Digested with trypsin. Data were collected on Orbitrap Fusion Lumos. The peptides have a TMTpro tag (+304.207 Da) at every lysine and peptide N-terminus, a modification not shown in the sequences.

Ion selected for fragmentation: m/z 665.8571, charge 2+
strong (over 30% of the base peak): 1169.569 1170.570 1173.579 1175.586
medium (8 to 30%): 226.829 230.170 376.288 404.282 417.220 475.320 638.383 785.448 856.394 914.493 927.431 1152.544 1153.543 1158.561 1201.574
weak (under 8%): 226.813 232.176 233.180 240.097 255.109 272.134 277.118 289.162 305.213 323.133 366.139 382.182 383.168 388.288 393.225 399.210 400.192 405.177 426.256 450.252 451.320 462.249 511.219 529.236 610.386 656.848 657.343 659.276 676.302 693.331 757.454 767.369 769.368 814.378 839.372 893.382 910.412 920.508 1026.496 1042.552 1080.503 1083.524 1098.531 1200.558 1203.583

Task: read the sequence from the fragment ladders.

Precursor: m/z 665.8571; charge: 2+; neutral mass: 1329.700 Da.

y ions: C-terminus first, starting mass water plus a proton (19.018):
y2 289.162: +270.144 = a mass that would fit N + R
y3 417.220: +128.058 = Q
y5 693.331: +276.111 = a mass that would fit E + F
y6 856.394: +163.063 = Y
y7 927.431: +71.037 = A
The gap from the last y ion to the whole peptide (MH+) is 403.28, which corresponds to V with the terminal +304.21

Starting from a proton (1.007), the b series reads from the N-terminus:
b1 404.282: +403.275 = V with the terminal +304.21
b2 475.320: +71.038 = A
b3 638.383: +163.063 = Y
b4 785.448: +147.065 = F
b5 914.493: +129.045 = E
b6 1042.552: +128.059 = Q
The gap from the last b ion to the whole peptide (MH+, less water) is 270.14, which corresponds to a mass that would fit N + R

What the steps support is VAYFEQ<gap 270.144>; they leave the rest open.

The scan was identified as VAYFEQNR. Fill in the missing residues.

NR accounts for the 270.144 gap (calc. 270.144).
Its calculated mass is 1329.700 Da, and the precursor gives 1329.700.

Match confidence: 0.99
Interpreted peaks:
m/z 272.13: y2-NH3
m/z 289.16: y2
m/z 305.21: tag ion
m/z 376.29: a1
m/z 399.21: y3-H2O
m/z 400.19: y3-NH3
m/z 404.28: b1
m/z 405.18: FEQ internal
m/z 417.22: y3
m/z 475.32: b2
m/z 511.22: AYFE internal
m/z 529.24: y4-NH3
m/z 610.39: a3
m/z 638.38: b3
m/z 656.85: parent-H2O²⁺
m/z 657.34: parent-NH3²⁺
m/z 676.30: y5-NH3
m/z 693.33: y5
m/z 757.45: a4
m/z 785.45: b4
m/z 839.37: y6-NH3
m/z 856.39: y6
m/z 910.41: y7-NH3
m/z 914.49: b5
m/z 927.43: y7
m/z 1042.55: b6